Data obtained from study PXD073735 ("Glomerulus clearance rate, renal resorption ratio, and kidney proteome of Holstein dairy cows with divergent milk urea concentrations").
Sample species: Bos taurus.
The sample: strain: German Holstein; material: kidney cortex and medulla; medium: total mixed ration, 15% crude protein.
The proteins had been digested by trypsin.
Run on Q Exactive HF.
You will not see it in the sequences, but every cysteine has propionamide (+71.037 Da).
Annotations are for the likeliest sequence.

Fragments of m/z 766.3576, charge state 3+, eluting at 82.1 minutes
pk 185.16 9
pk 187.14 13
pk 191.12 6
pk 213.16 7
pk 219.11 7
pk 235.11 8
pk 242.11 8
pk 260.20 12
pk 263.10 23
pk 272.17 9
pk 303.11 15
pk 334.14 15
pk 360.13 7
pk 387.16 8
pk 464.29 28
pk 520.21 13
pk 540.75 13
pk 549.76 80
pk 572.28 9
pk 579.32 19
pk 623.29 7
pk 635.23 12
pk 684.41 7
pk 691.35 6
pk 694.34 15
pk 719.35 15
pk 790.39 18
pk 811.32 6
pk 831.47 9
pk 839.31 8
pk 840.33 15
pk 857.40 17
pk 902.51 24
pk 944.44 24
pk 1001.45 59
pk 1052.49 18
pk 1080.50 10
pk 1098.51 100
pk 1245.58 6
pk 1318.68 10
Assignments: 260.20: y2+ +LK | 464.29: y4+ +GF | 579.32: y5+ +D | 694.34: y6+ +D | 857.40: y7+ +Y | 944.44: y8+ +S | 1001.45: y9+ +G | 1098.51: y10+ +P | 549.76: y10++ | 1245.58: y11+ +F | 623.29: y11++ | 213.16: b2+ +VL | 572.28: b5+ +CQG | 719.35: b6+ +F | 790.39: b7+ +A | 1052.49: b9+ +FD | 1080.50: y10-H2O+ | 540.75: y10-H2O++ | 185.16: a2+ | 191.12: internal FA-CO | 219.11: internal FA | 235.11: internal FD-CO | 242.11: internal PGS | 263.10: internal FD | 303.11: internal CQ | 334.14: internal AFD | 360.13: internal CQG | 520.21: internal PGSYD | 635.23: internal PGSYDD
Match: VLCQGFAFDFPGSYDDGFLK
Assignment confidence: secure, 99%
Mods: only the fixed ones
Monoisotopic mass: 2296.0511 Da
Precursor mass error: -0.0 ppm
Matched intensity: 84%
Backbone bonds with an ion: 13 of 19
From protein: Ribosyldihydronicotinamide dehydrogenase [quinone] (NQO2, Q3SZT2)
Position in protein: 120-139